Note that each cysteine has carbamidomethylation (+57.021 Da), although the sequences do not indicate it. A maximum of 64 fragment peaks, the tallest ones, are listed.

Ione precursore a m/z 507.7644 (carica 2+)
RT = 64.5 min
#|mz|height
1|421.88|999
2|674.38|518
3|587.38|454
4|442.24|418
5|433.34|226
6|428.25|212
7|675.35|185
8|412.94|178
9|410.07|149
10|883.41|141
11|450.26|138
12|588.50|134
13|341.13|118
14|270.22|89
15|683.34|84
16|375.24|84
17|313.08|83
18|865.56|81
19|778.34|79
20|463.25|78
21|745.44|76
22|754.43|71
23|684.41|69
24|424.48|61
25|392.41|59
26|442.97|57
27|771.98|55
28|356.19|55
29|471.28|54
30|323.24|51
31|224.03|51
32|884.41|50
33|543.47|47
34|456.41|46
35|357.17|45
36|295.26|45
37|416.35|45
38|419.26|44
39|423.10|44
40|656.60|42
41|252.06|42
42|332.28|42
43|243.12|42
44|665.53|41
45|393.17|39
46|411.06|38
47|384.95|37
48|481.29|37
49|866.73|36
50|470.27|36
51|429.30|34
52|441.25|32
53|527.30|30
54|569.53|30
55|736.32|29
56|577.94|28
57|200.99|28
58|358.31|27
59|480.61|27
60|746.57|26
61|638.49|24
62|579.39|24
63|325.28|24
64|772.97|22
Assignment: DGPASVRAEL
Chance of being right: 0.99
Elemental formula: C42H71N13O16
Calculated mass: 1013.5142 Da
Mass error: +0.1 ppm
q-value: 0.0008
Protein match: Probable 5-methyltetrahydropteroyltriglutamate--homocysteine methyltransferase (met26, Q9UT19)
Protein positions: 373-382
Taxon: Schizosaccharomyces pombe
Measured neutral mass: 1013.514 Da
Peaks accounted for: 421.88 -> y8++, 674.38 -> y6+, 587.38 -> y5+, 442.24 -> b9++, 428.25 -> b5+, 675.35 -> y6+ isotope, 412.94 -> y8-H2O++, 883.41 -> b9+, 450.26 -> y9++, 588.50 -> y5+ isotope, 341.13 -> b4+, 270.22 -> b3+, 683.34 -> b7+, 313.08 -> a4+, 865.56 -> b9-H2O+, 745.44 -> y7+, 754.43 -> b8+, 471.28 -> y4-NH3+, 323.24 -> b4-H2O+, 884.41 -> b9+ isotope, 252.06 -> b3-H2O+, 332.28 -> y3+, 243.12 -> y2-H2O+, 866.73 -> b9-H2O+ isotope, 470.27 -> y4-H2O+, 429.30 -> b5+ isotope, 527.30 -> b6+, 736.32 -> b8-H2O+, 746.57 -> y7+ isotope

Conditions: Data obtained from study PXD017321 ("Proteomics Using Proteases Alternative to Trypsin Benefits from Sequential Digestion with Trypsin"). Taxonomy: Schizosaccharomyces pombe OY26. Experimental condition: strain: oy26; material: whole cell lysate; extract: in-gel digest with AspN. The digesting enzyme was Asp-N. Mass spectrometer: LTQ Orbitrap Elite. Fragmentation method: CID. MS2 resolution: low (0.5 m/z tolerance).